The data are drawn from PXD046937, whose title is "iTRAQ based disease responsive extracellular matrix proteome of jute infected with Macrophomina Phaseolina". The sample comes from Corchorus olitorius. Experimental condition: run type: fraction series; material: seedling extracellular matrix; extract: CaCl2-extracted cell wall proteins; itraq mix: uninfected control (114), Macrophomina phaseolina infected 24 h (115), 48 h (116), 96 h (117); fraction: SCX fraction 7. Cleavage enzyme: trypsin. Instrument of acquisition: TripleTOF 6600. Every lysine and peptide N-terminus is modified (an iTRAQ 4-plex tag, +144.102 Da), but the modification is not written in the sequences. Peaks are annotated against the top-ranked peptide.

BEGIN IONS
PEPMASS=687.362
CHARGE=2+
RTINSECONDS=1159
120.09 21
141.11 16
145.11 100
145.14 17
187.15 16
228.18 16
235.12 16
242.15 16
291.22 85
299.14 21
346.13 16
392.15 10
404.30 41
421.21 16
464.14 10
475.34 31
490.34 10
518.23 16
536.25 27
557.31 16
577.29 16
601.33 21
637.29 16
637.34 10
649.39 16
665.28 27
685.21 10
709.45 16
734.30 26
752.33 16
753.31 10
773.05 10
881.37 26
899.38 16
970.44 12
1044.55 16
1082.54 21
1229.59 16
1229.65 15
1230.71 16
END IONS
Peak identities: 291.22 y1 +K, 404.30 y2 +L, 475.34 y3 +A, 709.45 y5 +SF, 1082.54 y8 +EDE, 421.21 b2 +FE, 536.25 b3 +D, 665.28 b4 +E, 752.33 b5 +S, 899.38 b6 +F, 970.44 b7 +A, 518.23 b3-H2O, 734.30 b5-H2O, 881.37 b6-H2O, 637.29 a4, 145.11 whole tag
Possible identities:
* FEDESFALK (firm, 99%)
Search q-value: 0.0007
Taxon: Corchorus olitorius
Precursor neutral mass: 1372.709 Da
Stretches of unproven order: none